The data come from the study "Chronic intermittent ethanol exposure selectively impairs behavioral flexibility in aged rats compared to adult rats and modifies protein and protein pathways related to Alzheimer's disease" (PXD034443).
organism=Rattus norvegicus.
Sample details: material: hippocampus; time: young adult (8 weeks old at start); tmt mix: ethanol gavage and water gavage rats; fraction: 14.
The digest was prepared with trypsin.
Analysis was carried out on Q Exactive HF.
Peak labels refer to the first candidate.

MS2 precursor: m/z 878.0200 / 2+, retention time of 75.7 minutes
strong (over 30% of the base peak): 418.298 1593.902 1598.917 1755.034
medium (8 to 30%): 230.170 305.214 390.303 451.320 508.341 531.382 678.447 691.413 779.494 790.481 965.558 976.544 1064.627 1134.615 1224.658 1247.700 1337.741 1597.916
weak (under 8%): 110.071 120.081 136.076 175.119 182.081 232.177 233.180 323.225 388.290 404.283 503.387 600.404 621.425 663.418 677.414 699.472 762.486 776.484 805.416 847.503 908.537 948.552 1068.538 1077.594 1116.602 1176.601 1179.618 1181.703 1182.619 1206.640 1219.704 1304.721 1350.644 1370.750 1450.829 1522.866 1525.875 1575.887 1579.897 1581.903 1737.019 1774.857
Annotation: 1755.034 prec; 418.298 b1; 965.558 y7; 691.413 b3; 508.341 y2; 531.382 b2; 1337.741 y10; 779.494 y5; 1224.658 y9; 790.481 b4; 390.303 a1; 305.214 cleaved tag; 678.447 y4; 976.544 b6; 1064.627 y8; 1247.700 b9; 451.320 y1; 1134.615 b8; 1077.594 b7; 621.425 y3; 847.503 b5; 1304.721 b10; 663.418 a3; 762.486 a4; 908.537 y6; 1219.704 a9; 948.552 a6; 1206.640 y9-H2O; 1116.602 b8-H2O; 503.387 a2
Best match: [TMTpro]-ILC[Carbamidomethyl]VGETGIGK[TMTpro]
Est. probability: 0.65
Close rivals: [TMTpro]-ILC[Carbamidomethyl]VGETGLGK[TMTpro], probability 0.35
The I/L forms fit the peaks equally well.
Measured neutral mass: 1754.025 Da